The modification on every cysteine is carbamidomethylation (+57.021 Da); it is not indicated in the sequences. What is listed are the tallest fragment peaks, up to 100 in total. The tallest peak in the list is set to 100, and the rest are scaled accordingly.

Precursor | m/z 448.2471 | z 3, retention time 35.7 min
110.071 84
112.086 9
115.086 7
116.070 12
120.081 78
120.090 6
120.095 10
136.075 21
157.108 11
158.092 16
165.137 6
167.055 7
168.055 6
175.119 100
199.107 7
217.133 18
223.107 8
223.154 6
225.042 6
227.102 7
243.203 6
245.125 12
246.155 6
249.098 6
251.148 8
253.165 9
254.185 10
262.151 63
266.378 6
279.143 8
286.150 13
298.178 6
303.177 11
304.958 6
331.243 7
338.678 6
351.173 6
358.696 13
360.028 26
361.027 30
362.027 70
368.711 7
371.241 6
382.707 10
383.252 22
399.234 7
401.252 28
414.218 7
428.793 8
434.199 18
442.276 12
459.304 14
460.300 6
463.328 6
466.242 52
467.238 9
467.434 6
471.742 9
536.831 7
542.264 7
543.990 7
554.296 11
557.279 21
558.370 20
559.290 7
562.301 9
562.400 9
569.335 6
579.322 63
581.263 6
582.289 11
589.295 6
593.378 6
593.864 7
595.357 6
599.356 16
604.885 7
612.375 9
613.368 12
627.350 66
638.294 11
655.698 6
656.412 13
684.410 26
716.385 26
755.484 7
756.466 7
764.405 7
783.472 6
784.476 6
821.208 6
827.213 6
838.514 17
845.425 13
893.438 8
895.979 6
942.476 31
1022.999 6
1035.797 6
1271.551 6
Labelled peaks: 175.12: y1+, 303.18: y2+, 466.24: y3+, 579.32: y4+, 716.39: y5+, 358.70: y5++, 845.43: y6+, 942.48: y7+, 471.74: y7++, 254.19: b2+, 401.25: b3+, 627.35: b5+, 764.41: b6+, 382.71: b6++, 157.11: y1-H2O+, 158.09: y1-NH3+, 286.15: y2-NH3+, 562.30: y4-NH3+, 599.36: a5+, 199.11: PE-CO internal, 223.15: HL-CO internal, 227.10: PE internal, 251.15: HL internal, 110.07: Imm-H, 112.09: Imm-R-NH3, 120.08: Imm-F, 136.08: Imm-Y
Proposed sequence: K(me2)PFPEHLYQR
Confidence: 80%
Close rivals: anything else (20%)

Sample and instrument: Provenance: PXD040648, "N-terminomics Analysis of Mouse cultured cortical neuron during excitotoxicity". Organism: Mus musculus. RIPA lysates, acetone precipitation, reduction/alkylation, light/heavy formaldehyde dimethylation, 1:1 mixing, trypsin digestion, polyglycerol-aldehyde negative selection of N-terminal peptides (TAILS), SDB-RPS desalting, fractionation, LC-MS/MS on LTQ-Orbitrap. Digested with trypsin. Precursors were fragmented using HCD; instrument: LTQ Orbitrap.